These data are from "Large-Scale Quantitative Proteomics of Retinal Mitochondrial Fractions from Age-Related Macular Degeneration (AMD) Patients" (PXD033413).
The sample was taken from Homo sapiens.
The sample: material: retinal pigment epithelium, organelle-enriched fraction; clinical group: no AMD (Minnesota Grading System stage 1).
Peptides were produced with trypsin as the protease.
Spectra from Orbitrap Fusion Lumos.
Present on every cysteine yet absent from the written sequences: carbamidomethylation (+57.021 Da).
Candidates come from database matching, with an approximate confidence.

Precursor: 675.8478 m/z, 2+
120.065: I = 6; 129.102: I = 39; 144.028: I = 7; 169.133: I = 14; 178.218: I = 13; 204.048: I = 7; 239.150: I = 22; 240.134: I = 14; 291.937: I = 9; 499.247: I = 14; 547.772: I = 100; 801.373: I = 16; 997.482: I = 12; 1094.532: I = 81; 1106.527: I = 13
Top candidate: KQPPVSESHWR (prob. 90%)
Modified residues: none | Molecular formula: C60H91N19O17 | Precursor error: -2.2 ppm | Cleavages seen: 3 of 10 | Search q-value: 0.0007 | Protein match: NBAS subunit of NRZ tethering complex (NBAS, A2RRP1) | Residues: 1086-1096 | Order taken from the database: K1-Q2, P4-V5, S6-R11
Peak identities: y9++ 547.77; y9+ 1094.53; b2-H2O+ 239.15; y6+ 801.37; b2-NH3+ 240.13; y8++ 499.25; y8+ 997.48